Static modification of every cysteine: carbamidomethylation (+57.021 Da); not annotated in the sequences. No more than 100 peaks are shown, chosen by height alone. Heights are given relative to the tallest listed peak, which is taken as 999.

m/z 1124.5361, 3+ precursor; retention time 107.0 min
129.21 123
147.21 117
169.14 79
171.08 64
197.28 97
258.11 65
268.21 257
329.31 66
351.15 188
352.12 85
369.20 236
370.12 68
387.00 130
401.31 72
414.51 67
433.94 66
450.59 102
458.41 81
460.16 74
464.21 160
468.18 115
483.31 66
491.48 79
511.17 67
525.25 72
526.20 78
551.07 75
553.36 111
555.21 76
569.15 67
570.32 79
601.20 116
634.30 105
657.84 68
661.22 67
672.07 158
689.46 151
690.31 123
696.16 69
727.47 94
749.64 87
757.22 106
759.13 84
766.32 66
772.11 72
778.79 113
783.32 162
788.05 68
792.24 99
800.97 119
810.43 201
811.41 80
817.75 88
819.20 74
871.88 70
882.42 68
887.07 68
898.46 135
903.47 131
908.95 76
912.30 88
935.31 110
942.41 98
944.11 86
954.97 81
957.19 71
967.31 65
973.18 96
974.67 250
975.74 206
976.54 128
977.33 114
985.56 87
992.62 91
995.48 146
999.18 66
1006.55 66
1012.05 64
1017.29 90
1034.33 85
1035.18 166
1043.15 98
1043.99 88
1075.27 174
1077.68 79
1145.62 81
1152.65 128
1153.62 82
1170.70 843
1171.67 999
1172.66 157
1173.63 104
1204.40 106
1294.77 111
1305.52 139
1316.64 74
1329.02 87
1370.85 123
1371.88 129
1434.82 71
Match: KKGSGEDDEEETETT(ph)PTSTVPVATIAQETLK (0.45); alternatively KKGSGEDDEEETET(ph)TPTSTVPVATIAQETLK (0.20); alternatively KKGSGEDDEEETETTPT(ph)STVPVATIAQETLK (0.15); alternatively KKGSGEDDEEETETTPTS(ph)TVPVATIAQETLK (0.15)
Protein's organism: Saccharomyces cerevisiae
Fragment matches (top candidate): 1170.70 -> y11, 974.67 -> y9, 689.46 -> y6, 1305.52 -> b12, 898.46 -> b16-18(2+), 903.47 -> y8, 1371.88 -> y13 isotope, 1152.65 -> y11-18, 1370.85 -> y13, 129.21 -> b2(2+) or y1-18, 147.21 -> y1, 1204.40 -> b11, 992.62 -> b18-18(2+), 1034.33 -> y19(2+), 1153.62 -> y11-18 isotope, 458.41 -> b5, 570.32 -> b6-17, 908.95 -> b17-98(2+), 401.31 -> b4

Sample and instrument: Organism: Saccharomyces cerevisiae. Digested with trypsin. Acquisition instrument: Orbitrap Fusion Lumos. Fragment tolerance: 0.5 m/z.